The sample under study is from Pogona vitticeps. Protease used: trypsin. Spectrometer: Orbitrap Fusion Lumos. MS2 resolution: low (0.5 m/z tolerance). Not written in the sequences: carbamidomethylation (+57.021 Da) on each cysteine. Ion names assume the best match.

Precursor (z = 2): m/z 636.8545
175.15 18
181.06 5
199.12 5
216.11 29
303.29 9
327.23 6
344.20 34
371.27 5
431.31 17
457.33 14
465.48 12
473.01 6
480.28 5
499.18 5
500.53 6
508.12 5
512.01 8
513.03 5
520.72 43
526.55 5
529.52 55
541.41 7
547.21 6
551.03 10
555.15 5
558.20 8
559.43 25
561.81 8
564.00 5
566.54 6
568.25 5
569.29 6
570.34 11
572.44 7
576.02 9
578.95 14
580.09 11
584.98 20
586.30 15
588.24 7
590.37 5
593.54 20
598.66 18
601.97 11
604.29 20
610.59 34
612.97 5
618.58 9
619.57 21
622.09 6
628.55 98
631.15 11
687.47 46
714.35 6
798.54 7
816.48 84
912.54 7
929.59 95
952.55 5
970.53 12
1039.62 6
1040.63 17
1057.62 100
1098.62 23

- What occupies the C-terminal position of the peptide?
  R, that is, arginine.

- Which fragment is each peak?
  - y1 +R, 175.15
- y2 +K, 303.29
- y3 +Q, 431.31
- y4 +K, 559.43
- y5 +Q, 687.47
- y6 +E, 816.48
- y7 +L, 929.59
- y7^2, 465.48
- y8 +Q, 1057.62
- y8^2, 529.52
- y9^2 +Q, 593.54
- b2 +SQ, 216.11
- b3 +Q, 344.20
- b4 +L, 457.33
- b5 +E, 586.30
- b6 +Q, 714.35
- b8 +KQ, 970.53
- b9 +K, 1098.62
- y4-H2O, 541.41
- y6-H2O, 798.54
- y7-NH3, 912.54
- y8-H2O, 1039.62
- y8-NH3, 1040.63
- b2-NH3, 199.12
- b3-NH3, 327.23
- b5-H2O, 568.25
- b5-NH3, 569.29
- b8-H2O, 952.55

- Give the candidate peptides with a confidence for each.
  SQQLEQKQKR
Estimated confidence: 99%

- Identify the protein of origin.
  MAP7 domain-containing protein 2 isoform X1 (MAP7D2, A0ABM5FYB8), residues 141 to 150.

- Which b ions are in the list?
  b2, b3, b4, b5, b6, b8 and b9.

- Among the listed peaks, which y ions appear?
  y1, y2, y3, y4, y5, y6, y7, y8 and y9.